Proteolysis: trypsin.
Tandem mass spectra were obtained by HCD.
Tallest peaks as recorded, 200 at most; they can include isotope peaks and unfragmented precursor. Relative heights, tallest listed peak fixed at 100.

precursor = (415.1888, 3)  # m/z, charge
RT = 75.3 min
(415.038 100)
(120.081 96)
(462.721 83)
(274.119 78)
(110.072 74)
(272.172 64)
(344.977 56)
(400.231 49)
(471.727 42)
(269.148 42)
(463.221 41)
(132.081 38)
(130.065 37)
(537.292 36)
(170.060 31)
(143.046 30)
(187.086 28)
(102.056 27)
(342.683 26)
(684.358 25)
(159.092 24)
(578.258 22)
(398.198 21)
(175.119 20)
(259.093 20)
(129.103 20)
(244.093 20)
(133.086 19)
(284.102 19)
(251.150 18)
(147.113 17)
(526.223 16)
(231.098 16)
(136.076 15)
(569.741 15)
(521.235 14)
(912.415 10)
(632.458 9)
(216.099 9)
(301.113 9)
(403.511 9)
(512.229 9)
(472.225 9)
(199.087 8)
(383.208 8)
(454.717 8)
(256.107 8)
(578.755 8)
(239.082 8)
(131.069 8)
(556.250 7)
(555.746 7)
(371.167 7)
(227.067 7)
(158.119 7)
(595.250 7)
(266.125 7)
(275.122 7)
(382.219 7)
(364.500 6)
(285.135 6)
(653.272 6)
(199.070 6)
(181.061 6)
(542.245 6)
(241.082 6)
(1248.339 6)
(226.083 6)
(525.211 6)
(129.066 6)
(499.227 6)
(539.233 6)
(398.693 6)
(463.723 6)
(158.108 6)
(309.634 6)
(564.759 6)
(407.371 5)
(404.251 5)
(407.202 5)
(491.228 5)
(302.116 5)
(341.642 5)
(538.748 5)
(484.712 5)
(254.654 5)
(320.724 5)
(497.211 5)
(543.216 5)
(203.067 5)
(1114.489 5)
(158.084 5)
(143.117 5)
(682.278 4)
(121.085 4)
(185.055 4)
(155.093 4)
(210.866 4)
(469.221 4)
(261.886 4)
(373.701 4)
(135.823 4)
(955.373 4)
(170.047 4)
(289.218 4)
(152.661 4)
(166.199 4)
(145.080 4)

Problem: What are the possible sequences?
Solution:
#1 DWEQ(deam)FHQPR [0.99]

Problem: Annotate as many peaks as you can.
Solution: 175.119 y1 | 272.172 y2 | 400.231 y3 | 537.292 y4 | 269.148 y4^2+ | 684.358 y5 | 342.683 y5^2+ | 407.202 y6^2+ | 471.727 y7^2+ | 564.759 y8^2+ | 382.219 y3-18 | 383.208 y3-17 | 398.693 y6-17^2+ | 462.721 y7-18^2+ | 556.250 y8-17^2+ | 284.102 b2-18 | 274.119 a2 | 231.098 internal EQ(deam)-28 | 241.082 internal EQ(deam)-18 | 259.093 internal EQ(deam) | 266.125 internal HQ | 285.135 internal FH | 102.056 imm. E | 110.072 imm. H | 120.081 imm. F | 159.092 imm. W | 121.085 imm. F isotope | 275.122 a2 isotope | 463.221 y7-18^2+ isotope | 463.723 y7-18^2+ 2nd isotope | 472.225 y7^2+ isotope

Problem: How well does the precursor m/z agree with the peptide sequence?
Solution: The computed m/z is 415.1879; the error is therefore +2.2 ppm.

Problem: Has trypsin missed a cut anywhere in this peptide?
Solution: No missed sites.

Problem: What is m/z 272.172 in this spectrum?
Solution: The ion observed at m/z 272.172 is y2. It represents the last 2 residues (PR), charge 1+.